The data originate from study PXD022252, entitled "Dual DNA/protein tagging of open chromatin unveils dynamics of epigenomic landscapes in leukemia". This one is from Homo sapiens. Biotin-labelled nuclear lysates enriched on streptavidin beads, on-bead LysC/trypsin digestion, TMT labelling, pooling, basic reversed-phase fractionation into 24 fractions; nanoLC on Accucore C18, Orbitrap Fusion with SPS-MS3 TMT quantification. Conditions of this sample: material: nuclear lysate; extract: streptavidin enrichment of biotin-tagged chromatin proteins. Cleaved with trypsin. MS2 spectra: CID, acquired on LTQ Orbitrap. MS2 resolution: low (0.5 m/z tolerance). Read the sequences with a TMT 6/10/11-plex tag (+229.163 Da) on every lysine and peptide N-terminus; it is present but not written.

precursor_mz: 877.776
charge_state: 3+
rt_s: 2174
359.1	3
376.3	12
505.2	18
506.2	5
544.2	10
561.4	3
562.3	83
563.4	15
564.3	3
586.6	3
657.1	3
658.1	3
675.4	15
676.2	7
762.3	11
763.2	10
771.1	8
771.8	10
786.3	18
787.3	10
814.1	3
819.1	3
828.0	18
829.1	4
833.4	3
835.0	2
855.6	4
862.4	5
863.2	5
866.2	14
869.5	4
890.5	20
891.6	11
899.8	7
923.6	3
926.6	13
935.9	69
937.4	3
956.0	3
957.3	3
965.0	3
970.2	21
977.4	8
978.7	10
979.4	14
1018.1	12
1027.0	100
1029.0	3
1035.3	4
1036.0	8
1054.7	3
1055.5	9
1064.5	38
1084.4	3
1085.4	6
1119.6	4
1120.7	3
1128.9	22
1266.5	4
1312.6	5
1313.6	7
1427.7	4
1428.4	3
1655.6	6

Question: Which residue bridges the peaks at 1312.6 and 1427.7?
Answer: Between the peaks lies a gap of 115.1, matching aspartate (D), for which the residue mass is 115.0.

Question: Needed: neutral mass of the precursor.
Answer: By the relation M = (m/z − 1.00728) × 3, M is 2630.306 Da.

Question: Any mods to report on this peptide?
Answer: No, none.

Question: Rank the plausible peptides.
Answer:
1. EGPGSEPDSQVDGGLSGASLGEK (99%)

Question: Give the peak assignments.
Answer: 359.1 = b1, 376.3 = y1, 505.2 = y2, 506.2 = y2 isotope, 544.2 = y3-H2O, 562.3 = y3, 563.4 = y3 isotope, 675.4 = y4, 676.2 = y4 isotope, 762.3 = y5, 771.8 = b14++, 786.3 = b6, 787.3 = b6 isotope, 828.0 = b15++, 833.4 = y6, 862.4 = b16-H2O++, 890.5 = y7, 891.6 = y7 isotope, 899.8 = b17++, 923.6 = y17++, 926.6 = b18-H2O++, 935.9 = b18++, 970.2 = b19-H2O++, 977.4 = y8, 978.7 = b19++ or y18-H2O++, 1027.0 = b20-H2O++, 1064.5 = b21++, 1085.4 = b9, 1119.6 = b22-H2O++, 1312.6 = b11, 1427.7 = b12

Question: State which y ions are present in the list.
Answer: y1, y2, y3, y4, y5, y6, y7, y8 and y17.

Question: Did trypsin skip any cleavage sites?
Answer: Zero missed sites.